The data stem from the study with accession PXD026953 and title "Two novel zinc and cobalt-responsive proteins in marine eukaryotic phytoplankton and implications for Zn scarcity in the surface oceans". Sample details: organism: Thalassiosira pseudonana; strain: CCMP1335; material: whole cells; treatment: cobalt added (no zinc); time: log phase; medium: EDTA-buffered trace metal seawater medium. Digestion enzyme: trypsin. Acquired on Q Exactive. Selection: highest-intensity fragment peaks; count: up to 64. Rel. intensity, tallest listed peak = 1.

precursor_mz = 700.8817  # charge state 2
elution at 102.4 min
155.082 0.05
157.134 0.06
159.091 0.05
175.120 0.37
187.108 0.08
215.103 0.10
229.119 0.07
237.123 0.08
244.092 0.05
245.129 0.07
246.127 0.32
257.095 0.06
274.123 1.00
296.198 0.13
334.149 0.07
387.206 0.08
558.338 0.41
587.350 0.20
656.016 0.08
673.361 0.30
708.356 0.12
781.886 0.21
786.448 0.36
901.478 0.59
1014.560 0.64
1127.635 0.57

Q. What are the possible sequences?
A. IC[+57.0215]ILDIDVQGVR [firm]

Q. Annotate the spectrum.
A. y1 175.120 | y5 558.338 | y6 673.361 | y7 786.448 | y8 901.478 | y9 1014.560 | y10 1127.635 | b2 274.123 | b3 387.206 | a2 246.127 | DV-CO internal 187.108 | DV internal 215.103 | LD internal 229.119

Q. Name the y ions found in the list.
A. y1, y5, y6, y7, y8, y9 and y10.

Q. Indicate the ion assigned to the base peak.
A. Assignment for m/z 274.123: b2, i.e. the first 2 residues (IC), charge 1+.

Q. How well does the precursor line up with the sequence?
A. The deviation from the calculated m/z of 700.8819 is -0.3 ppm.

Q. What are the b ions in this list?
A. b2 and b3.